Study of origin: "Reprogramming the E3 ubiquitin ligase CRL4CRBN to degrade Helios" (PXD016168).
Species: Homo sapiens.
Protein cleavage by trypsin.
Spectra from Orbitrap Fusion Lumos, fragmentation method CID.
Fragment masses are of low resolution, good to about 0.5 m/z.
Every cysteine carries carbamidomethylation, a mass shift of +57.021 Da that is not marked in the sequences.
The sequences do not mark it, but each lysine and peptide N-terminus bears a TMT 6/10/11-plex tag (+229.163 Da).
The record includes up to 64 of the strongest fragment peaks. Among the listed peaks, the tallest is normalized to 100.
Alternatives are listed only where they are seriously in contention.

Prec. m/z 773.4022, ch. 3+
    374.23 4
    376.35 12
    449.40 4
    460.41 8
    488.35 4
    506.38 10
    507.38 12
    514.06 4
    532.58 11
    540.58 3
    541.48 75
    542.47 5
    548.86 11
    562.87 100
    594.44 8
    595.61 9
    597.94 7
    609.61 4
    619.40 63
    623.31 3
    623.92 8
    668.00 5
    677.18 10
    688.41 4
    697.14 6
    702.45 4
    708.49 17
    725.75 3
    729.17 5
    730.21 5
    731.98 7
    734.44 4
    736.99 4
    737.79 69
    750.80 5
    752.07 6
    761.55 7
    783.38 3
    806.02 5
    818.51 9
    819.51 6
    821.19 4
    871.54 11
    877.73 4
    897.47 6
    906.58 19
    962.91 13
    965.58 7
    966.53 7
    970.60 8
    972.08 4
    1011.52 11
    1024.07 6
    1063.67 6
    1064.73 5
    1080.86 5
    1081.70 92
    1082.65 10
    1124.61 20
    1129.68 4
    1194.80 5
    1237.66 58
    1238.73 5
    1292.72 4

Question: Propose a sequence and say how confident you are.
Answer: DQTCYNIIPLYNSMK, 99%

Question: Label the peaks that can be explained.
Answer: {"y1": 376.35, "b6^2": 506.38, "y2": 507.38, "y7-H2O^2": 532.58, "y7^2": 541.48, "b7^2": 562.87, "y3": 594.44, "y8^2": 597.94, "b8^2": 619.40, "b9^2": 668.00, "y4": 708.49, "b4": 734.44, "b11^2": 806.02, "y5": 871.54, "b5": 897.47, "b13^2": 906.58, "b14^2": 972.08, "b6": 1011.52, "y7-H2O": 1063.67, "y7": 1081.70, "y7 M+1": 1082.65, "b7": 1124.61, "y8": 1194.80, "b8": 1237.66, "b8 M+1": 1238.73}

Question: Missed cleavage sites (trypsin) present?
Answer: No, none.